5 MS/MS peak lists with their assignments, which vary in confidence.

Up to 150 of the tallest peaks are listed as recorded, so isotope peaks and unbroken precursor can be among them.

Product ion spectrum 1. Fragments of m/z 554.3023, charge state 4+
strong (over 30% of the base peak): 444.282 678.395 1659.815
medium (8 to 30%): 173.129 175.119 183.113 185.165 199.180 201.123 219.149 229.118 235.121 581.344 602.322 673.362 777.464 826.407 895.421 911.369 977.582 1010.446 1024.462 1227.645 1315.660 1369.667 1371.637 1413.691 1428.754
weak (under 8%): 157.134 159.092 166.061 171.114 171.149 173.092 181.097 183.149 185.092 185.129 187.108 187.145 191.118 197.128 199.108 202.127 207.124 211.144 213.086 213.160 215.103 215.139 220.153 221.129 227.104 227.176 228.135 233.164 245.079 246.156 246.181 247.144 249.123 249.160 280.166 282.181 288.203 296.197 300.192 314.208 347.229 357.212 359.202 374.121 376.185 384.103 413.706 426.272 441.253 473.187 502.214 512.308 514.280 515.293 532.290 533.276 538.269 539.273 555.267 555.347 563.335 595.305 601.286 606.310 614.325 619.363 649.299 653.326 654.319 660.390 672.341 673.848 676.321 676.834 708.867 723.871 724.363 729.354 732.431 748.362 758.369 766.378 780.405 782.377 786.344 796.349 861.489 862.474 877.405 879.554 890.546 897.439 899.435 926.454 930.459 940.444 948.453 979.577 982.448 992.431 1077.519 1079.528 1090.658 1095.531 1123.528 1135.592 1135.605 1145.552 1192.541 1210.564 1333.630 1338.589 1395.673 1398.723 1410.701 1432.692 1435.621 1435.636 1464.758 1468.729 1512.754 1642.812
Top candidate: IDFFKDEEVISIVPHPTVK via the M+1 peak
ID confidence: confident
Modified residues: none; Explained intensity: 46%; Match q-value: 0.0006; Precursor neutral mass: 2213.180 Da (M+1 peak)
Peak labels: {"171.114": "int PT-CO", "181.097": "int PT-H2O", "185.165": "int VI-CO", "197.128": "int VP", "199.108": "int PT", "201.123": "a2", "202.127": "a2+i", "207.124": "int PH-CO", "213.160": "int VI", "229.118": "b2", "235.121": "int PH", "245.079": "int DE", "246.181": "y2", "282.181": "int VIS-H2O", "296.197": "int ISI-H2O", "300.192": "int VIS", "314.208": "int ISI", "347.229": "y3", "374.121": "int DEE", "376.185": "b3", "426.272": "y4-H2O", "444.282": "y4", "473.187": "int DEEV", "502.214": "int KDEE", "532.290": "int PHPTV", "538.269": "int DFFK", "539.273": "int DFFK+i", "563.335": "y5-H2O", "581.344": "y5", "653.326": "b11-H2O^2", "660.390": "y6-H2O", "678.395": "y6", "748.362": "b6-H2O", "766.378": "b6", "777.464": "y7", "877.405": "b7-H2O", "890.546": "y8", "895.421": "b7", "977.582": "y9", "1024.462": "b8", "1090.658": "y10", "1095.531": "a9", "1123.528": "b9"}

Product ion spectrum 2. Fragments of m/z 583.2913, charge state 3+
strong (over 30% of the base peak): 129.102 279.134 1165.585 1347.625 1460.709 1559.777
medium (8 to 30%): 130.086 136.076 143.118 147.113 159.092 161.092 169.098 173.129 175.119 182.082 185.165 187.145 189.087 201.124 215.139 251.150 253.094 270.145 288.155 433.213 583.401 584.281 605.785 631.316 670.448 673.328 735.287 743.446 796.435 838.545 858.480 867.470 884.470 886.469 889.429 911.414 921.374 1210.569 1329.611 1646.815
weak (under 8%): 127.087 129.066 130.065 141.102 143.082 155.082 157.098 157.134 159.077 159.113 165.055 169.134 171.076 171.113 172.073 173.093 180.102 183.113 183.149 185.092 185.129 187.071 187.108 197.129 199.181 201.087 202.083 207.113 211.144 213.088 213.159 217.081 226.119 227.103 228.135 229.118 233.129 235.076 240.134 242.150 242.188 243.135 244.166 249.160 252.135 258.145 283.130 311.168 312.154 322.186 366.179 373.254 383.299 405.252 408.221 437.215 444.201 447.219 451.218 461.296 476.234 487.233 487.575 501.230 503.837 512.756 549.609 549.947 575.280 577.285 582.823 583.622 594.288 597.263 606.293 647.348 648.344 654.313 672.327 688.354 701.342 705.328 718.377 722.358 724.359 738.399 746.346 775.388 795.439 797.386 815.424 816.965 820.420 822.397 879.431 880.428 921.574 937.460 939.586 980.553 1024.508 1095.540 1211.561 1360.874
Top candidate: unassigned
Precursor neutral mass: 1746.852 Da

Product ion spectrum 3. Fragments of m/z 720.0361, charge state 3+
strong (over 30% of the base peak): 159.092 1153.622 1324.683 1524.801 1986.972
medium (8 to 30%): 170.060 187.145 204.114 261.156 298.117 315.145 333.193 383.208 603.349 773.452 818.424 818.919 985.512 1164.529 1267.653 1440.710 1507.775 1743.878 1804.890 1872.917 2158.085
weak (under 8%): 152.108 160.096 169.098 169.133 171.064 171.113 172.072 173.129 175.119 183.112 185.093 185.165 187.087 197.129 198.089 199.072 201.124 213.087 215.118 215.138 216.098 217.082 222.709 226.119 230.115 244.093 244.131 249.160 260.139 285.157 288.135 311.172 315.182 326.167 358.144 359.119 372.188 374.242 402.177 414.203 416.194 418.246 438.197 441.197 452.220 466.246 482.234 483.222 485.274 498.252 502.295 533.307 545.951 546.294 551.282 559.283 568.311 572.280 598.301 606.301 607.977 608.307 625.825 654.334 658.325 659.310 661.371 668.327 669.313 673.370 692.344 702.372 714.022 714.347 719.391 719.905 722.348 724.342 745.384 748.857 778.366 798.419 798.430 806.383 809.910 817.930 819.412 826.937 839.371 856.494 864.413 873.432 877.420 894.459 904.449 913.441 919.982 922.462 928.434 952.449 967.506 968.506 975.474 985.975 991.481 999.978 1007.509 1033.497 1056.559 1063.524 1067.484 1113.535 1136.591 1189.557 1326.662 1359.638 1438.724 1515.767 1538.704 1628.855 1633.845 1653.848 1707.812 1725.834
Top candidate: GLNEDIFRDEAVHQTVWK via the M+1 peak
ID confidence: probable
Modified residues: none; Explained intensity: 20%; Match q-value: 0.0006; Precursor neutral mass: 2157.086 Da (M+1 peak)
Peak labels: {"159.092": "W immonium", "160.096": "W immonium+i", "171.113": "b2", "285.157": "b3", "315.182": "y2-H2O", "333.193": "y2", "359.119": "int NED", "414.203": "b4", "533.307": "y4", "598.301": "y10-NH3^2", "661.371": "y5", "714.022": "parent-NH3^3", "748.857": "b13^2", "798.430": "y6", "904.449": "b16-NH3^2", "1189.557": "b10", "1359.638": "b12", "1515.767": "y12", "1628.855": "y13", "1707.812": "b15-H2O", "1725.834": "b15", "1743.878": "y14", "1872.917": "y15", "1986.972": "y16"}

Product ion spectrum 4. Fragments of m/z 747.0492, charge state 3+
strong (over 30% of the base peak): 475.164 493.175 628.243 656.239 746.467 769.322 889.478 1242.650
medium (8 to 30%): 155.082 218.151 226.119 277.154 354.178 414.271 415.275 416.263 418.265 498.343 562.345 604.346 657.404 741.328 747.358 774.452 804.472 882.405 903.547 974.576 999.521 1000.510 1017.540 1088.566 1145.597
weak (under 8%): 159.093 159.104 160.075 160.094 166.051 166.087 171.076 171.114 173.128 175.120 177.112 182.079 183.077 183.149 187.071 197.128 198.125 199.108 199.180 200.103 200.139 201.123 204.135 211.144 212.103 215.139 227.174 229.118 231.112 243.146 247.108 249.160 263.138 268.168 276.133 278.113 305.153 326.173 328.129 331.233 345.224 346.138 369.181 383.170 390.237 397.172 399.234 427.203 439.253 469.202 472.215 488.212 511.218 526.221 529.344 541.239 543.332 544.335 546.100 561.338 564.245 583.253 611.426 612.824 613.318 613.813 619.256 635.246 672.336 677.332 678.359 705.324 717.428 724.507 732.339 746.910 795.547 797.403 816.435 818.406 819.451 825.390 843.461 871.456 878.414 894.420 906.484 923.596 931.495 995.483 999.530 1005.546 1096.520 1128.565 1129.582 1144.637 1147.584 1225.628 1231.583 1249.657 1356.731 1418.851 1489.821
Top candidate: QVYNMLDDDGIAVFQLAGLR via the M+1 peak
ID confidence: probable
Modified residues: none; Explained intensity: 9%; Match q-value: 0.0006; Precursor neutral mass: 2238.126 Da (M+1 peak)
Peak labels: {"175.120": "y1", "200.139": "a2", "345.224": "y3", "399.234": "y4-NH3", "416.263": "y4", "488.212": "b4-NH3", "529.344": "y5", "544.335": "y10^2", "619.256": "b5-NH3", "657.404": "y6", "732.339": "b6-NH3", "804.472": "y7", "903.547": "y8", "974.576": "y9", "1356.731": "y13-H2O"}

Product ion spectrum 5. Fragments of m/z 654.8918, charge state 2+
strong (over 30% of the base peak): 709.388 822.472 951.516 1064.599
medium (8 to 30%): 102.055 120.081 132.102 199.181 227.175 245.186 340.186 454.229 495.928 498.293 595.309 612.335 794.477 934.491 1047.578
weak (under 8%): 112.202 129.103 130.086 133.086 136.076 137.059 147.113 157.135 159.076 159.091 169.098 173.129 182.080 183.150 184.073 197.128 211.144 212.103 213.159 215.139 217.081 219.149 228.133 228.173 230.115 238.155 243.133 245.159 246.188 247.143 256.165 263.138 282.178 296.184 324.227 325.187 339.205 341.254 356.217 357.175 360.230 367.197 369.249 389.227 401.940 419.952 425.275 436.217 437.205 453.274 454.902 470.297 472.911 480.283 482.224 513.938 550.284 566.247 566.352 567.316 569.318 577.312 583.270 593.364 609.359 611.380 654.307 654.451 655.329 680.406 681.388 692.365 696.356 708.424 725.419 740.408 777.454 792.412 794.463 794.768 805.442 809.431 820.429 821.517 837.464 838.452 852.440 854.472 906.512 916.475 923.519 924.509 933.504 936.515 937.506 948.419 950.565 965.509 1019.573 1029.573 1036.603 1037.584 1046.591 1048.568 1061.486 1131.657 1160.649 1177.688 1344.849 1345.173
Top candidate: [+27.9949]-KVIENPLELLL
ID confidence: possible
Precursor neutral mass: 1307.769 Da
Peak labels: {"102.055": "E immonium", "129.103": "a1", "132.102": "y1", "183.150": "int PL-CO", "211.144": "int PL", "212.103": "int NP", "213.159": "int VI", "215.139": "int IE-CO", "227.175": "y2-H2O", "228.173": "a2", "238.155": "b2-H2O", "243.133": "int IE", "245.186": "y2", "246.188": "y2+i", "256.165": "b2", "325.187": "int NPL", "340.186": "int PLE", "341.254": "a3", "356.217": "int LEL", "357.175": "int IEN", "369.249": "b3", "453.274": "int PLEL", "454.229": "int IENP", "470.297": "a4", "480.283": "b4-H2O", "498.293": "b4", "566.352": "int PLELL", "595.309": "b5-NH3", "612.335": "b5", "692.365": "b6-NH3", "709.388": "b6", "794.463": "y7-NH3", "794.477": "a7", "805.442": "b7-NH3", "822.472": "b7", "923.519": "a8", "933.504": "b8-H2O", "934.491": "b8-NH3", "951.516": "b8", "1036.603": "a9", "1046.591": "b9-H2O", "1047.578": "b9-NH3", "1064.599": "b9", "1160.649": "b10-NH3", "1177.688": "b10"}

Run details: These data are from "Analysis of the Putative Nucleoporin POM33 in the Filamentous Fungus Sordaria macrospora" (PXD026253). Sample organism: Sordaria macrospora. Peptides were produced with trypsin as the protease. Acquired on Q Exactive HF. The peak lists were processed by MaxQuant, which moves fragments of known charge to their 1+ m/z.